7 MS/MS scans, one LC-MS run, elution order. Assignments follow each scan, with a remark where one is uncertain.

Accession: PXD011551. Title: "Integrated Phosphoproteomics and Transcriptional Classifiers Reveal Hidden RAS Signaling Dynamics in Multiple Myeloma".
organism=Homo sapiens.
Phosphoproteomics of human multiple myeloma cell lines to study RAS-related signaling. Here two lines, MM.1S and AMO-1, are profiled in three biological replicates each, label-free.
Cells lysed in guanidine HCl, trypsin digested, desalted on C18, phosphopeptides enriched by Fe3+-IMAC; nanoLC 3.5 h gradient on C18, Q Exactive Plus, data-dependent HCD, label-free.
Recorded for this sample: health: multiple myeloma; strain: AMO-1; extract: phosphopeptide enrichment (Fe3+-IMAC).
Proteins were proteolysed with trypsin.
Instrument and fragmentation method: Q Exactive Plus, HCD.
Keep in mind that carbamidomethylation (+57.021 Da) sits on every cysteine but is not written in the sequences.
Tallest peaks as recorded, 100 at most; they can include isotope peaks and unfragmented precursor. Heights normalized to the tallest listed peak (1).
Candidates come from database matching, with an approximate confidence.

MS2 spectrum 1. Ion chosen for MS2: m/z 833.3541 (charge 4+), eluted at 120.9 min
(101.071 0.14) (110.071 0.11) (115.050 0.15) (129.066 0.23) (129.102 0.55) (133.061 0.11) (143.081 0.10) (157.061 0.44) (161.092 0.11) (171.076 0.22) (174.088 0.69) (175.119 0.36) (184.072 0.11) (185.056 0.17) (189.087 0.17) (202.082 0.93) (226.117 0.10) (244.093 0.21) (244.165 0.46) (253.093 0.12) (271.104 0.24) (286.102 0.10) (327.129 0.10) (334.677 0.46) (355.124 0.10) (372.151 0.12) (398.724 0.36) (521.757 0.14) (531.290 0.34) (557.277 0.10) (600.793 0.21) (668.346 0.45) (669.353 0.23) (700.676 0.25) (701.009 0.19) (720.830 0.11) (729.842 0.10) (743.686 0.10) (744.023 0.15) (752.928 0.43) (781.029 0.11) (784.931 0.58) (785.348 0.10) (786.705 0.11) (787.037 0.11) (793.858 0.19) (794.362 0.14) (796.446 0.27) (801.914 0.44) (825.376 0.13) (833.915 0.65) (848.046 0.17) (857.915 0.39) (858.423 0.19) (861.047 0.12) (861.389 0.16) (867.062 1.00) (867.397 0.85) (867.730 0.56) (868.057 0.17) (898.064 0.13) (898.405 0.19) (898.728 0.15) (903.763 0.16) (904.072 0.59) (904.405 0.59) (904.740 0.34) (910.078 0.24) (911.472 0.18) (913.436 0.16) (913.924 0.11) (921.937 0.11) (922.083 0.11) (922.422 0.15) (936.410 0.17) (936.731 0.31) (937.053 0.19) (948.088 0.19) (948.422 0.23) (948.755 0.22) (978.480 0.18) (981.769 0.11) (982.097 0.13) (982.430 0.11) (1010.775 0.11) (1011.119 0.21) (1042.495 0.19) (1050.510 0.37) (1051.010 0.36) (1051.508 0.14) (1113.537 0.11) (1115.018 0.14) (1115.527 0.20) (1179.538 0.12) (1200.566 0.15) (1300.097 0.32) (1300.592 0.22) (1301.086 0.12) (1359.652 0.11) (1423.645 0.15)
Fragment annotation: 175.119 -> y1 +R, 531.290 -> y4 +NLE, 668.346 -> y5 +H, 334.677 -> y5 2+, 796.446 -> y6 +K, 398.724 -> y6 2+, 911.472 -> y7 +D, 1042.495 -> y8 +M, 521.757 -> y8 2+, 1113.537 -> y9 +A, 557.277 -> y9 2+, 1200.566 -> y10 +S, 600.793 -> y10 2+, 793.858 -> y13 2+ +EQE, 857.915 -> y14 2+ +K, 921.937 -> y15 2+ +Q, 978.480 -> y16 2+ +L, 1050.510 -> y18 2+ +GS, 700.676 -> y18 3+, 1115.018 -> y19 2+ +E, 743.686 -> y19 3+, 1179.538 -> y20 2+ +E, 786.705 -> y20 3+, 202.082 -> b2 +NS, 720.830 -> y12-NH3 2+, 785.348 -> y13-NH3 2+, 913.436 -> y15-NH3 2+, 1300.097 -> y23-H3PO4 2+, 184.072 -> b2-H2O, 185.056 -> b2-NH3, 271.104 -> b3-H2O, 372.151 -> b4-H2O, 174.088 -> a2, 161.092 -> int. ST-CO, 171.076 -> int. ST-H2O, 189.087 -> int. ST, 244.093 -> int. DQ, 101.071 -> imm(Q), 110.071 -> imm(H), 669.353 -> y5 iso1, 701.009 -> y18 3+ iso1, 744.023 -> y19 3+ iso1, 787.037 -> y20 3+ iso1, 794.362 -> y13 2+ iso1, 858.423 -> y14 2+ iso1, 1051.010 -> y18 2+ iso1, 1051.508 -> y18 2+ iso2, 1115.527 -> y19 2+ iso1, 1300.592 -> y23-H3PO4 2+ iso1, 1301.086 -> y23-H3PO4 2+ iso2
Putative peptide: NSSTDQGS(ph)DEEGSLQKEQESAMDKHNLER with an M+1 precursor, 0.65; else NSS(ph)TDQGSDEEGSLQKEQESAMDKHNLER with an M+1 precursor, 0.25
Localization is not certain.
Source protein: General transcription factor 3C polypeptide 1 (GTF3C1, Q12789)
Observed mass: 3329.387 Da (M+1 peak)

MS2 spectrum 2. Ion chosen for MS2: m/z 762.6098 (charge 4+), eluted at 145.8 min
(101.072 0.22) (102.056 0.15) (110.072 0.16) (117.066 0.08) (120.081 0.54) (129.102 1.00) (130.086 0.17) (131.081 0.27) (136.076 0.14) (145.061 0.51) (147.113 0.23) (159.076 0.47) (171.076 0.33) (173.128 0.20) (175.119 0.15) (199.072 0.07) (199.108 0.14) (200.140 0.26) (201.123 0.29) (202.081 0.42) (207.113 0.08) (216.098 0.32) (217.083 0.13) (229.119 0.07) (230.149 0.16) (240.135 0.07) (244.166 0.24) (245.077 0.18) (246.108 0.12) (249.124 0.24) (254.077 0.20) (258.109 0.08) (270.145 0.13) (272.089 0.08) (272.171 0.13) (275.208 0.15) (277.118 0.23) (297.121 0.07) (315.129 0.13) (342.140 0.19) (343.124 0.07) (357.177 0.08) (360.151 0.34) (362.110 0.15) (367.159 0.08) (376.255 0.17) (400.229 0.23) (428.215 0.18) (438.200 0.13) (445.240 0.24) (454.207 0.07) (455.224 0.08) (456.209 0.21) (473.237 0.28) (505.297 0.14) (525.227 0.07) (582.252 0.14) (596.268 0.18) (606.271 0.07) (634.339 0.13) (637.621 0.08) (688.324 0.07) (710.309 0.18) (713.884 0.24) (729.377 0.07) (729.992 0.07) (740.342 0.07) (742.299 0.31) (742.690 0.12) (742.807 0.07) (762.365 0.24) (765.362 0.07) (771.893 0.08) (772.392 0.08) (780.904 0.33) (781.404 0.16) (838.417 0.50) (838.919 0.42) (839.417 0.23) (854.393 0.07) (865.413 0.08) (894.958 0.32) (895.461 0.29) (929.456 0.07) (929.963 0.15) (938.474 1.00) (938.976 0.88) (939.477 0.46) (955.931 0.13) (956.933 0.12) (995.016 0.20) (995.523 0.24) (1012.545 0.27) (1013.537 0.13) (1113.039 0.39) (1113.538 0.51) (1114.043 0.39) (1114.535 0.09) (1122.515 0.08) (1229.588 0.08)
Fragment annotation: 147.113 -> y1 +K, 275.208 -> y2 +K, 376.255 -> y3 +T, 505.297 -> y4 +E, 634.339 -> y5 +E, 1012.545 -> y8 +HQL, 780.904 -> y12 2+, 838.417 -> y13 2+ +D, 894.958 -> y14 2+ +L, 938.474 -> y15 2+ +S, 995.016 -> y16 2+ +I, 159.076 -> b2 +TG, 246.108 -> b3 +S, 360.151 -> b4 +N, 473.237 -> b5 +I, 688.324 -> b8 +SGA, 129.102 -> y1-H2O, 130.086 -> y1-NH3, 771.893 -> y12-H2O 2+, 772.392 -> y12-NH3 2+, 929.963 -> y15-NH3 2+, 342.140 -> b4-H2O, 343.124 -> b4-NH3, 455.224 -> b5-H2O, 456.209 -> b5-NH3, 131.081 -> a2, 445.240 -> a5, 216.098 -> int. SGA, 101.072 -> imm(Q), 102.056 -> imm(E), 110.072 -> imm(H), 136.076 -> imm(Y), 781.404 -> y12 2+ iso1, 838.919 -> y13 2+ iso1, 839.417 -> y13 2+ iso2, 895.461 -> y14 2+ iso1, 938.976 -> y15 2+ iso1, 939.477 -> y15 2+ iso2, 995.523 -> y16 2+ iso1
Putative peptide: TGSNISGAS(ph)SDISLDEQYKHQLEETKK with an M+2 precursor, 0.50; else TGSNISGASS(ph)DISLDEQYKHQLEETKK with an M+2 precursor, 0.45
Localization is not certain.
Source protein: Oxysterol-binding protein 1 (OSBP, P22059)
Observed mass: 3046.410 Da (M+2 peak)

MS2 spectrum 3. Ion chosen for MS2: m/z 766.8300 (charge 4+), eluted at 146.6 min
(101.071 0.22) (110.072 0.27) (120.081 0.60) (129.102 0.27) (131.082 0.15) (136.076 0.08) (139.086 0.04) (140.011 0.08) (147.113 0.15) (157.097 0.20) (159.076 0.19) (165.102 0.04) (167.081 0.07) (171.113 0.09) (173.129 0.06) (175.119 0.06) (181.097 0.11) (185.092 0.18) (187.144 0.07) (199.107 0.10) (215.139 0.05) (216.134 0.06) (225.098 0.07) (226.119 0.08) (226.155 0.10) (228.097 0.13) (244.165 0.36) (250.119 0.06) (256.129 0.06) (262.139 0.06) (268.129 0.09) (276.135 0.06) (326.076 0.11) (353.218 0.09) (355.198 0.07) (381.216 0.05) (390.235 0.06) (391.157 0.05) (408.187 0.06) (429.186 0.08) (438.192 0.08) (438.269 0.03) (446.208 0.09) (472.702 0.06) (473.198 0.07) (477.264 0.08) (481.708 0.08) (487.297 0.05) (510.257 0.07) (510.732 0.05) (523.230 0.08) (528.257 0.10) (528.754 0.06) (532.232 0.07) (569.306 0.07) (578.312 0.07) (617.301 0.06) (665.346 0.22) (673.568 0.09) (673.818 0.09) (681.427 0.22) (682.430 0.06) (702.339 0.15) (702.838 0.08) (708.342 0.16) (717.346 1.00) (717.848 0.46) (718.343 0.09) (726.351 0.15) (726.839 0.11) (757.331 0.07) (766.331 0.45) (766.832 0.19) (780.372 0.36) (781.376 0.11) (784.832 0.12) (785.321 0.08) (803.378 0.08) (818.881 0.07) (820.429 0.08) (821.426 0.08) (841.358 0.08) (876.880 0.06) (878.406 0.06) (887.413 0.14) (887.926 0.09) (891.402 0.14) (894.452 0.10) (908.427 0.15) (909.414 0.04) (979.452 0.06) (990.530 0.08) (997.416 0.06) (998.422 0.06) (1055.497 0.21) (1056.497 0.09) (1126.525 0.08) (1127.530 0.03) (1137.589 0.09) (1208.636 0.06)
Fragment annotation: 147.113 -> y1 +K, 262.139 -> y2 +D, 390.235 -> y3 +K, 477.264 -> y4 +S, 578.312 -> y5 +T, 665.346 -> y6 +S, 780.372 -> y7 +D, 908.427 -> y8 +Q, 1055.497 -> y9 +F, 528.257 -> y9 2+, 1126.525 -> y10 +A, 803.378 -> y14 2+, 887.413 -> y16 2+ +PA, 159.076 -> b2 +SA, 326.076 -> b3 +S(ph), 129.102 -> y1-H2O, 891.402 -> y8-NH3, 446.208 -> y8-NH3 2+, 878.406 -> y16-H2O 2+, 228.097 -> b3-H3PO4, 131.082 -> a2, 101.071 -> imm(Q), 110.072 -> imm(H), 120.081 -> imm(F), 528.754 -> y9 2+ iso1, 781.376 -> y7 iso1, 1056.497 -> y9 iso1, 1127.530 -> y10 iso1
Putative peptide: SAS(ph)PTIEAQGTS(ph)PAHDNIAFQDSTSKDK with an M+1 precursor, 0.80; else SAS(ph)PTIEAQGT(ph)SPAHDNIAFQDSTSKDK with an M+1 precursor, 0.15
Localization is not certain.
Source protein: Inositol 1,4,5-triphosphate receptor associated 2 (IRAG2, Q12912)
Observed mass: 3063.291 Da (M+1 peak)

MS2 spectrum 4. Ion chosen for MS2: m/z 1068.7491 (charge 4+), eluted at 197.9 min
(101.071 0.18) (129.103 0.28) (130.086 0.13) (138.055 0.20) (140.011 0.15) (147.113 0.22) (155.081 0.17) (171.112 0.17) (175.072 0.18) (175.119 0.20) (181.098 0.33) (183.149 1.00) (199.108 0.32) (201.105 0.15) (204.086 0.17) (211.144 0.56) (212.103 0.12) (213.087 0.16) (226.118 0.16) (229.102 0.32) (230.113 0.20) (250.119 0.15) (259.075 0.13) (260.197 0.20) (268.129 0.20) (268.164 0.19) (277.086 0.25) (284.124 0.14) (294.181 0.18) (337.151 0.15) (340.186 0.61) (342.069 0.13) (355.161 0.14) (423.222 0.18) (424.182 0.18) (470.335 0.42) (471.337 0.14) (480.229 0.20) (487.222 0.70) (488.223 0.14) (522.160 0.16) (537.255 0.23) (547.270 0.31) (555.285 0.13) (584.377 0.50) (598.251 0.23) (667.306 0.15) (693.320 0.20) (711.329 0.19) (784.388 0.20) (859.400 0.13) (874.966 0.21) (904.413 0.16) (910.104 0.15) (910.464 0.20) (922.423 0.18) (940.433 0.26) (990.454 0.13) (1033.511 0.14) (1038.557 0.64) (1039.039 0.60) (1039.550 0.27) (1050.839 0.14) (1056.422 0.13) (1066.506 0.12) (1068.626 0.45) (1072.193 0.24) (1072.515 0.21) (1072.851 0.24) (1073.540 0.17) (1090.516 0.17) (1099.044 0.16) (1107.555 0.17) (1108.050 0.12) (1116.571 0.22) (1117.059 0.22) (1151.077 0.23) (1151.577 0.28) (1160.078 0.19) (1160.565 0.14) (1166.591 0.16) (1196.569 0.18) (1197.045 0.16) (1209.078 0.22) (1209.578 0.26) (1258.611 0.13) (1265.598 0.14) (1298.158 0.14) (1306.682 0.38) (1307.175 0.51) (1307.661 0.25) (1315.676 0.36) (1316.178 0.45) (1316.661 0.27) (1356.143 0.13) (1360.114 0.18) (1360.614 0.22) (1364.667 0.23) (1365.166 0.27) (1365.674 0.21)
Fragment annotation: 147.113 -> y1 +K, 260.197 -> y2 +L, 470.335 -> y4 +PL, 584.377 -> y5 +N, 874.966 -> y16 2+, 1038.557 -> y19 2+ +PTE, 1209.078 -> y22 2+ +SSS(ph), 1265.598 -> y23 2+ +L, 1364.667 -> y25 2+ +PT, 910.104 -> y25 3+, 1072.193 -> y29 3+, 175.072 -> b2 +SS, 342.069 -> b3 +S(ph), 1056.422 -> b10, 129.103 -> y1-H2O, 130.086 -> y1-NH3, 1116.571 -> y21-H3PO4 2+, 1160.078 -> y22-H3PO4 2+, 1315.676 -> y25-H3PO4 2+, 1356.143 -> y25-NH3 2+, 522.160 -> b5-H2O, 212.103 -> int. GPG, 340.186 -> int. PIE, 487.222 -> int. PIEM(ox), 101.071 -> imm(Q), 471.337 -> y4 iso1, 488.223 -> int. PIEM(ox) iso1, 1209.578 -> y22 2+ iso1, 1316.178 -> y25-H3PO4 2+ iso1, 1365.166 -> y25 2+ iso1, 1365.674 -> y25 2+ iso2
Putative peptide: SSS(ph)PTSSLTQPIEM(ox)PTLSSS(ph)PTEERPTVGPGQQDNPLLK with an M+2 precursor, 0.50; else SSS(ph)PTSSLTQPIEM(ox)PTLSS(ph)SPTEERPTVGPGQQDNPLLK with an M+2 precursor, 0.05; else SSSPTSS(ph)LTQPIEM(ox)PTLSSS(ph)PTEERPTVGPGQQDNPLLK with an M+2 precursor, 0.05; else SSSPTS(ph)SLTQPIEM(ox)PTLSSS(ph)PTEERPTVGPGQQDNPLLK with an M+2 precursor, 0.05; else none of these, 0.35
Localization is not certain.
Observed mass: 4270.967 Da (M+2 peak)

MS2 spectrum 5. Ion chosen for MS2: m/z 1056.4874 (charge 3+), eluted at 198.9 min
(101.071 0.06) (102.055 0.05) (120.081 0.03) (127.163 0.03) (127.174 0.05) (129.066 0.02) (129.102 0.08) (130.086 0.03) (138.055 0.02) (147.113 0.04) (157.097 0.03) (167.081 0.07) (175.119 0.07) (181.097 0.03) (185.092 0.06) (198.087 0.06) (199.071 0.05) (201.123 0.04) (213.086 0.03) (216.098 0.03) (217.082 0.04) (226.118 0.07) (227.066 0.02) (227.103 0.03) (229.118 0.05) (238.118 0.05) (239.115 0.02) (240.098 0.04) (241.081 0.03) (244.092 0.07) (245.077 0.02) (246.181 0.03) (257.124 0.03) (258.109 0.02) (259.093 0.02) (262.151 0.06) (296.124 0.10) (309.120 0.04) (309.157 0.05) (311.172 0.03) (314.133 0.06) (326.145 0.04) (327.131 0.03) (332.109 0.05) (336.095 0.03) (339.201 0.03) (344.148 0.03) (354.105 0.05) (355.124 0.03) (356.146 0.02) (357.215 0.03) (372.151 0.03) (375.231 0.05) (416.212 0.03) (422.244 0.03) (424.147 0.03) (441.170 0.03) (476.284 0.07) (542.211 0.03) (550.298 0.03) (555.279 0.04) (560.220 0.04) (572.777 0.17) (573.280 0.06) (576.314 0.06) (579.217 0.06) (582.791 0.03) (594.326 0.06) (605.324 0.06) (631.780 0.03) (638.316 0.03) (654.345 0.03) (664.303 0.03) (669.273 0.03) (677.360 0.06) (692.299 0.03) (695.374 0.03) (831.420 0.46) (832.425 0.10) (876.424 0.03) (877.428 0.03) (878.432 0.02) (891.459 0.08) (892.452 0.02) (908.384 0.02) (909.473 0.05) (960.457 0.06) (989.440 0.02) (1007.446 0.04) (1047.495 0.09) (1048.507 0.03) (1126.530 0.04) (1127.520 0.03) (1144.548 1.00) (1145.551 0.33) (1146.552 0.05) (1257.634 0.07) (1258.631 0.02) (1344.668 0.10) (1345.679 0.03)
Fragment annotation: 175.119 -> y1 +R, 262.151 -> y2 +S, 375.231 -> y3 +L, 476.284 -> y4 +T, 605.324 -> y5 +E, 831.420 -> y7 +PE, 416.212 -> y7 2+, 960.457 -> y8 +E, 1047.495 -> y9 +S, 1144.548 -> y10 +P, 572.777 -> y10 2+, 1257.634 -> y11 +L, 1344.668 -> y12 +S, 354.105 -> b3 +ATT(ph), 579.217 -> b5 +PQ, 692.299 -> b6 +L, 908.384 -> b8 +TD, 1007.446 -> b9 +V, 1126.530 -> y10-H2O, 336.095 -> b3-H2O, 594.326 -> b6-H3PO4, 695.374 -> b7-H3PO4, 909.473 -> b9-H3PO4, 989.440 -> b9-H2O, 664.303 -> a6, 157.097 -> int. PS-CO, 167.081 -> int. PS-H2O, 185.092 -> int. PS, 198.087 -> int. QS-H2O, 199.071 -> int. TD-H2O, 201.123 -> int. SL, 216.098 -> int. QS, 217.082 -> int. TD, 226.118 -> int. PQ, 227.066 -> int. ED-H2O, 227.103 -> int. EP, 229.118 -> int. DL, 241.081 -> int. EE-H2O, 244.092 -> int. DQ, 245.077 -> int. ED, 257.124 -> int. QQ, 259.093 -> int. EE, 296.124 -> int. PSE-H2O, 314.133 -> int. PSE, 332.109 -> int. SED, 339.201 -> int. PQL, 356.146 -> int. EPE, 372.151 -> int. DQQ, 555.279 -> int. PQLTD, 654.345 -> int. PQLTDV, 669.273 -> int. PSEPEE, 101.071 -> imm(Q), 102.055 -> imm(E), 573.280 -> y10 2+ iso1, 832.425 -> y7 iso1, 1048.507 -> y9 iso1, 1145.551 -> y10 iso1, 1146.552 -> y10 iso2, 1258.631 -> y11 iso1, 1345.679 -> y12 iso1
Putative peptide: ATT(ph)PQLTDVSEDLDQQSLPSEPEETLSR with an M+1 precursor, 0.70; else AT(ph)TPQLTDVSEDLDQQSLPSEPEETLSR with an M+1 precursor, 0.25
Localization is not certain.
Source protein: Reticulophagy regulator 2 (RETREG2, Q8NC44)
Observed mass: 3166.440 Da (M+1 peak)

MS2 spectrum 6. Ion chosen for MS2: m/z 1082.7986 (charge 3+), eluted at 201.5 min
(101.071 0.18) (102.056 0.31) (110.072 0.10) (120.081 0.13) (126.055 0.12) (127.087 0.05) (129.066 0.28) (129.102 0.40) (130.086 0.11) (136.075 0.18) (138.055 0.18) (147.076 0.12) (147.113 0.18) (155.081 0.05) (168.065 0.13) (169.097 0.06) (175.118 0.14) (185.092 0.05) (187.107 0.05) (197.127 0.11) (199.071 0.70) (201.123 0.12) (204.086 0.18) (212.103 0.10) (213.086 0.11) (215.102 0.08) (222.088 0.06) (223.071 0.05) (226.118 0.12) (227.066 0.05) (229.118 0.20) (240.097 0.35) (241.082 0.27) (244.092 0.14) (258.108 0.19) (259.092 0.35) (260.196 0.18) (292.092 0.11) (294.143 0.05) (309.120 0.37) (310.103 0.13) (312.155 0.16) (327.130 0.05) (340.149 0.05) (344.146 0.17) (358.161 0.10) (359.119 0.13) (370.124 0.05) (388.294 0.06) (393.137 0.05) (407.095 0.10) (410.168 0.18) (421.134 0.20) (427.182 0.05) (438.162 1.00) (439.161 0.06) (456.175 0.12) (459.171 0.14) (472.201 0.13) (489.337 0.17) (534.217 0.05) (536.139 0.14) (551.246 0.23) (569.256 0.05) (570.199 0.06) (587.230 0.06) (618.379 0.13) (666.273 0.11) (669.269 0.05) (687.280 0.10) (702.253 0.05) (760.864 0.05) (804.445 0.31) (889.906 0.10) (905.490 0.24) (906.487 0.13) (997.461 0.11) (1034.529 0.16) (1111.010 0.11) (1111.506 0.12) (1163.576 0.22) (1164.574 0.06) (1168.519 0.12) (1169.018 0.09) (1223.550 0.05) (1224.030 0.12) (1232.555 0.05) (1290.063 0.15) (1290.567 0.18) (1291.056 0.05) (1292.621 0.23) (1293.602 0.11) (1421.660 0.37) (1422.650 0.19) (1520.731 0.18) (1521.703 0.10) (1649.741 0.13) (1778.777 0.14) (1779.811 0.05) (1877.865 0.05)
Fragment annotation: 147.113 -> y1 +K, 260.196 -> y2 +L, 388.294 -> y3 +K, 489.337 -> y4 +T, 618.379 -> y5 +E, 804.445 -> y7 +GE, 905.490 -> y8 +T, 1034.529 -> y9 +E, 1163.576 -> y10 +E, 1292.621 -> y11 +E, 1421.660 -> y12 +E, 1520.731 -> y13 +V, 760.864 -> y13 2+, 889.906 -> y15 2+ +EE, 1877.865 -> y16 +V, 1111.010 -> y19 2+ +LDD, 1168.519 -> y20 2+ +D, 1232.555 -> y21 2+ +Q, 1290.063 -> y22 2+ +D, 258.108 -> b2 +EQ, 129.102 -> y1-H2O, 130.086 -> y1-NH3, 1223.550 -> y21-H2O 2+, 1224.030 -> y21-NH3 2+, 240.097 -> b2-H2O, 241.082 -> b2-NH3, 327.130 -> b3-H3PO4, 407.095 -> b3-H2O, 456.175 -> b4-H3PO4, 536.139 -> b4-H2O, 569.256 -> b5-H3PO4, 102.056 -> a1, 340.149 -> int. ELD-H2O, 344.146 -> int. DLD, 358.161 -> int. ELD, 359.119 -> int. DQD, 459.171 -> int. DLDD, 472.201 -> int. LDQD, 101.071 -> imm(Q), 906.487 -> y8 iso1, 1111.506 -> y19 2+ iso1, 1164.574 -> y10 iso1, 1169.018 -> y20 2+ iso1, 1290.567 -> y22 2+ iso1
Putative peptide: EQS(ph)ELDQDLDDVEEVEEEETGEETKLK with an M+1 precursor, 0.99
Mods: phosphorylation on S3
Source protein: Nucleosome assembly protein 1-like 1 (NAP1L1, P55209)
Observed mass: 3245.374 Da (M+1 peak)

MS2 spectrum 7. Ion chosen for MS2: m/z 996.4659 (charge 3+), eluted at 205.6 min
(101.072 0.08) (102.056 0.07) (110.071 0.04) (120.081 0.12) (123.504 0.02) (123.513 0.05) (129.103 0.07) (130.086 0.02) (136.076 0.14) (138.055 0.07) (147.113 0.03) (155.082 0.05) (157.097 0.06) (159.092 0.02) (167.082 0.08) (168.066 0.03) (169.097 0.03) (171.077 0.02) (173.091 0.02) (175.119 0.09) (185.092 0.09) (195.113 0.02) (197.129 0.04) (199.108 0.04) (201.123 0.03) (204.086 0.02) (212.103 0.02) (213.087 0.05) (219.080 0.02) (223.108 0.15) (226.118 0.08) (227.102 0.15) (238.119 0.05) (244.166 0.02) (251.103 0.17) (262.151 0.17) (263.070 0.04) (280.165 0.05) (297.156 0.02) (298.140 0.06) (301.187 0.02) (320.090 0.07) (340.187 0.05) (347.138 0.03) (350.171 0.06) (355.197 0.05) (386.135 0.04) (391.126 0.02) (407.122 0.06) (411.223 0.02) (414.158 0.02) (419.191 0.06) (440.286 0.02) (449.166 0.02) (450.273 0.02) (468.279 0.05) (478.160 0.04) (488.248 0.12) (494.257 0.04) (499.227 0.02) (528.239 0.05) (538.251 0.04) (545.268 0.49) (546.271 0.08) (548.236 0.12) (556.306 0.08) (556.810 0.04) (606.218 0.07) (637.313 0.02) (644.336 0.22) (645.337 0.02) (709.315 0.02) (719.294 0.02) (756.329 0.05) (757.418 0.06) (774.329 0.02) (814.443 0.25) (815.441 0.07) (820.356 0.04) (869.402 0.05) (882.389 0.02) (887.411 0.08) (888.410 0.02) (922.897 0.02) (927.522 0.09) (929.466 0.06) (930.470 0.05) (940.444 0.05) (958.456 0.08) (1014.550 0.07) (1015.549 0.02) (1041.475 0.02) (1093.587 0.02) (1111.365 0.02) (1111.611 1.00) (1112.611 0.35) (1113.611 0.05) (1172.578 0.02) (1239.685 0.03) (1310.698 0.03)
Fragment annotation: 175.119 -> y1 +R, 262.151 -> y2 +S, 488.248 -> y4 +PE, 545.268 -> y5 +G, 644.336 -> y6 +V, 757.418 -> y7 +L, 814.443 -> y8 +G, 927.522 -> y9 +L, 1014.550 -> y10 +S, 1111.611 -> y11 +P, 556.306 -> y11 2+, 1310.698 -> y13 +AQ, 251.103 -> b2 +SY, 350.171 -> b3 +V, 528.239 -> y5-NH3, 419.191 -> b4-H3PO4, 548.236 -> b5-H3PO4, 774.329 -> b7-H3PO4, 887.411 -> b8-H3PO4, 958.456 -> b9-H3PO4, 1172.578 -> b11-H3PO4, 223.108 -> a2, 129.103 -> int. VG-CO, 155.082 -> int. GP, 157.097 -> int. VG, 167.082 -> int. PS-H2O, 173.091 -> int. AT, 185.092 -> int. PS, 199.108 -> int. EP-CO, 201.123 -> int. LS, 219.080 -> int. M(ox)A, 226.118 -> int. QP, 227.102 -> int. EP, 263.070 -> int. DM(ox), 297.156 -> int. AQP, 320.090 -> int. GDM(ox), 340.187 -> int. PEL, 347.138 -> int. M(ox)AQ, 355.197 -> int. PSLG, 391.126 -> int. GDM(ox)A, 407.122 -> int. SGDM(ox), 411.223 -> int. PELA, 468.279 -> int. PSLGL, 101.072 -> imm(Q), 102.056 -> imm(E), 136.076 -> imm(Y), 546.271 -> y5 iso1, 556.810 -> y11 2+ iso1, 645.337 -> y6 iso1, 815.441 -> y8 iso1, 888.410 -> b8-H3PO4 iso1, 1015.549 -> y10 iso1, 1112.611 -> y11 iso1, 1113.611 -> y11 iso2
Putative peptide: SYVS(ph)EPELATLSGDM(ox)AQPSLGLVGPESR with an M+1 precursor, 0.75; else SYVSEPELAT(ph)LSGDM(ox)AQPSLGLVGPESR with an M+1 precursor, 0.15; else SYVSEPELATLS(ph)GDM(ox)AQPSLGLVGPESR with an M+1 precursor, 0.05
Localization is not certain.
Source protein: Pleckstrin homology domain-containing family A member 7 (PLEKHA7, Q6IQ23)
Observed mass: 2986.376 Da (M+1 peak)